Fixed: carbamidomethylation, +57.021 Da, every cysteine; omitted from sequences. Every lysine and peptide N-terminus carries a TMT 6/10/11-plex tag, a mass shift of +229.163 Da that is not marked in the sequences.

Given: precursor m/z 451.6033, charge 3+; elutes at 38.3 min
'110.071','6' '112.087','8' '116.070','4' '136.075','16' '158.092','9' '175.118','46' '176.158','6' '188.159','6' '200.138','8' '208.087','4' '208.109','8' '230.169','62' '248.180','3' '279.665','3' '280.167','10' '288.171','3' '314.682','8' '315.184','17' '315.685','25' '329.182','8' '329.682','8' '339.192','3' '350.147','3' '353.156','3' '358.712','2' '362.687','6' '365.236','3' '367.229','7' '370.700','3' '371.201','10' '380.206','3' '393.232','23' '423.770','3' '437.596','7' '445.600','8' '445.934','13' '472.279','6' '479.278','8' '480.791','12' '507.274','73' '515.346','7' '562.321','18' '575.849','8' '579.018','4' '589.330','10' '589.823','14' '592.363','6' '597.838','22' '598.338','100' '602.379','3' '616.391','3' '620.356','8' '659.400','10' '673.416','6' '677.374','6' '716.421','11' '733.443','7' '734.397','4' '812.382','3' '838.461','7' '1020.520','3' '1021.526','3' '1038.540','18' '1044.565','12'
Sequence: YNLGGSKR, 99%
Modified residues: only the fixed ones
Molecular formula: C54[13C]8H103N15[15N]2O16
Monoisotopic mass: 1351.7978 Da
Precursor error: -7.2 ppm
Intensity explained: 48%
Termini: one end was not made by the enzyme
Identified fragments:
112.087: immonium R-17
136.075: immonium Y
158.092: y(1)-17
175.118: y(1)
230.169: whole tag
358.712: y(5)-17^2
365.236: a(1)
367.229: y(5)^2
393.232: b(1)
423.770: y(6)^2
445.600: precursor-18^3
445.934: precursor-17^3
472.279: y(7)-17^2
479.278: a(2)
480.791: y(7)^2
507.274: b(2)
515.346: y(2)-17
592.363: a(3)
602.379: y(3)-17
620.356: b(3)
659.400: y(4)-17
677.374: b(4)
716.421: y(5)-17
733.443: y(5)
734.397: b(5)

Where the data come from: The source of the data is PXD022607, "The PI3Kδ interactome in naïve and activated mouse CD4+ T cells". The sample was taken from Mus musculus. Recorded for this sample: material: CD4+ T cell blasts; extract: streptavidin affinity purification; mixed: p110δ-AviTag vs control pull-down, unstimulated vs TCR-stimulated. The proteins had been digested by trypsin. Fragmentation: HCD; instrument: Q Exactive Plus.